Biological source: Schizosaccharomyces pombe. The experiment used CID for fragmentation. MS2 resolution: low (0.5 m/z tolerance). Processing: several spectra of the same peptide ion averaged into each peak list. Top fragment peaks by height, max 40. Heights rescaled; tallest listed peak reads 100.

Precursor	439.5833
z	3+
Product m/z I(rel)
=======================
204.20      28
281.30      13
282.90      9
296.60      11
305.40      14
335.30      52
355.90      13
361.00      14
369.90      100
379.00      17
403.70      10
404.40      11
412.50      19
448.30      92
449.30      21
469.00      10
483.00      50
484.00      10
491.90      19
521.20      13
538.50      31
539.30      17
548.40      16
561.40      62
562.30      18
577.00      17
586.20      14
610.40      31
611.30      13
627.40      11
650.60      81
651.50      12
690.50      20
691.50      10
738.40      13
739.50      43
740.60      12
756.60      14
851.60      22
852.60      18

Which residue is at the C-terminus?
Lysine (K).

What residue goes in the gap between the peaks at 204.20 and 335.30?
The peaks are 131.10 apart, matching methionine (M) with residue mass 131.04.

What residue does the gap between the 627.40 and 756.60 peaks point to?
gap=129.20; residue=glutamate (E); residue mass=129.04

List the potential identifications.
#1 QLRGTAELIMGK (prob. 0.99)

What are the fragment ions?
204.20 y2, 281.30 y5^2+, 305.40 b6-18^2+, 335.30 y3, 369.90 b7-18^2+, 379.00 b7^2+, 448.30 y4, 449.30 y4 M+1, 483.00 b9-18^2+, 491.90 b9^2+, 538.50 y10^2+, 548.40 b10-18^2+, 561.40 y5, 562.30 y5 M+1, 577.00 b11-18^2+, 586.20 b11^2+ or y11-18^2+, 627.40 b6, 690.50 y6, 691.50 y6 M+1, 756.60 b7, 851.60 b8-18